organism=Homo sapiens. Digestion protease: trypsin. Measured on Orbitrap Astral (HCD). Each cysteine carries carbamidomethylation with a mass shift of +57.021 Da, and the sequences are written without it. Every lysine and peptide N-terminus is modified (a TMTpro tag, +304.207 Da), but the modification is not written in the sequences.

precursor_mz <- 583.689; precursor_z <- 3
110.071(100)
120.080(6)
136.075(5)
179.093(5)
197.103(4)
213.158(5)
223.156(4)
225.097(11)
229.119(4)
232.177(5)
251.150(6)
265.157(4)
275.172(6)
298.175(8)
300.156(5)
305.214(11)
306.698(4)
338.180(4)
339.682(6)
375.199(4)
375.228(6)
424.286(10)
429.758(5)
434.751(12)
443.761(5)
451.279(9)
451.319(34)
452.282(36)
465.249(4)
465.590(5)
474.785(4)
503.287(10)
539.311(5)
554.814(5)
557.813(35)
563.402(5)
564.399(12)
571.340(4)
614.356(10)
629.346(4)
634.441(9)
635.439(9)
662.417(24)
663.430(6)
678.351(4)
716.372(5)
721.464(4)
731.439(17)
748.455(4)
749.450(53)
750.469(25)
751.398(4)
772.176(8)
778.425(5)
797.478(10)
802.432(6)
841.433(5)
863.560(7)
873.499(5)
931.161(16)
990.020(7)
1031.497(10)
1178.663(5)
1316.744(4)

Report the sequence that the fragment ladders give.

Precursor m/z = 583.689, charge = 3+, neutral mass = 1748.045 Da.

Stepping through the y ions from the C-terminus, beginning from water plus a proton (19.018):
y1 451.319: +432.301 = K(+304.21)
y2 564.399: +113.080 = L/I
y3 635.439: +71.040 = A
y4 750.469: +115.030 = D
y5 863.560: +113.091 = L/I
From the last y ion up to MH+: 885.49 = an unresolved gap

b series, read from the N-terminus, beginning at a proton (1.007):
b1 452.282: +451.275 = F with the terminal +304.21
b3 662.417: +210.135 = a gap that could be L/I + P
b4 749.450: +87.033 = S

Joining the ladders at b 749.450 and y 863.560: 137.05 = H

The steps fix F[210.135]SHLDALK, where a mass stands for residues that they leave open. L = Leu or Ile.

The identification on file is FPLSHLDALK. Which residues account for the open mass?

210.135 = PL (calculated 210.137)
Its calculated mass is 1748.048 Da, and the precursor gives 1748.045.

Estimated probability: 99%
Ion assignments: 110.071 = imm. H, 749.450 = b(4), 452.282 = b(1), 557.813 = b(7)(2+), 451.319 = y(1), 750.469 = y(4), 662.417 = b(3), 731.439 = b(4)-H2O, 564.399 = y(2), 434.751 = b(5)-H2O(2+), 305.214 = whole tag, 225.097 = internal SH, 424.286 = a(1), 635.439 = y(3), 298.175 = internal PLS, 863.560 = y(5), 251.150 = internal HL, 120.080 = imm. F, 443.761 = b(5)(2+), 300.156 = internal LDA, 338.180 = internal LSH, 229.119 = internal LD, 223.156 = internal HL-CO, 197.103 = internal SH-CO